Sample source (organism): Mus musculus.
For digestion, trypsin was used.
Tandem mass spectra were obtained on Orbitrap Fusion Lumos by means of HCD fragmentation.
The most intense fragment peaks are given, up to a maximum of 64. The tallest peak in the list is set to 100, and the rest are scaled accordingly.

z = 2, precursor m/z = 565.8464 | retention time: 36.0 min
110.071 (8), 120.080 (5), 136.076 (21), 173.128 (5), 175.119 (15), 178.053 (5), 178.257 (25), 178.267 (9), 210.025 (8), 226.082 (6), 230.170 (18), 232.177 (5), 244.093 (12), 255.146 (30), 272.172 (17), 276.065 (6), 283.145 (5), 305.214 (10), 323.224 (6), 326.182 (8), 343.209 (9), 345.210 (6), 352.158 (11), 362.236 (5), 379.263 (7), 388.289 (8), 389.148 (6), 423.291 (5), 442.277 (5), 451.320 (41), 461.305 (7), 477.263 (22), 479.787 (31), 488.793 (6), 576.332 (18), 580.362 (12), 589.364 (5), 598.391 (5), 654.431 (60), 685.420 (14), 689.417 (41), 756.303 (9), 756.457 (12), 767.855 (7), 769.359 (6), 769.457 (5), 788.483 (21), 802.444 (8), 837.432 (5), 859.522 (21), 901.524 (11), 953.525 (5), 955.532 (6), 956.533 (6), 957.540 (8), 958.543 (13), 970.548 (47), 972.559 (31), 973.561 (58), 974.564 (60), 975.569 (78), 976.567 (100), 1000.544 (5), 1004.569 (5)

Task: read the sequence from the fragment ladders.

The 2+ precursor ion, m/z 565.8464, has neutral mass 1129.678 Da.

y series | from C-terminus | start H2O + H+ (19.018):
y1 175.119: +156.101 = R
y2 272.172: +97.053 = P
y3 343.209: +71.037 = A
y4 442.277: +99.068 = V
y6 654.431: +212.154 = perhaps L/I + V (order unknown)
y7 769.457: +115.026 = D
Delta mass, final y ion to intact peptide (MH+): 361.23 = G with the terminal +304.21

b series, reading in from the N-terminus, initial value a proton (1.007):
b1 362.236: +361.229 = G with the terminal +304.21
b2 477.263: +115.027 = D
b3 576.332: +99.069 = V
b4 689.417: +113.085 = L/I
b5 788.483: +99.066 = V
b6 859.522: +71.039 = A
Gap from the last b ion to MH+ - H2O: 253.15 = perhaps P + R (order unknown)

Assigned peptide [TMTpro]-GDVLVAPR, theoretical mass 1129.678 Da. These steps cannot tell L from I.

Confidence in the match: 99%
What each peak is:
  175.119 y1
  272.172 y2
  343.209 y3
  442.277 y4
  654.431 y6
  769.457 y7
  362.236 b1
  477.263 b2
  576.332 b3
  689.417 b4
  788.483 b5
  859.522 b6
  255.146 y2-NH3
  326.182 y3-NH3
  305.214 tag ion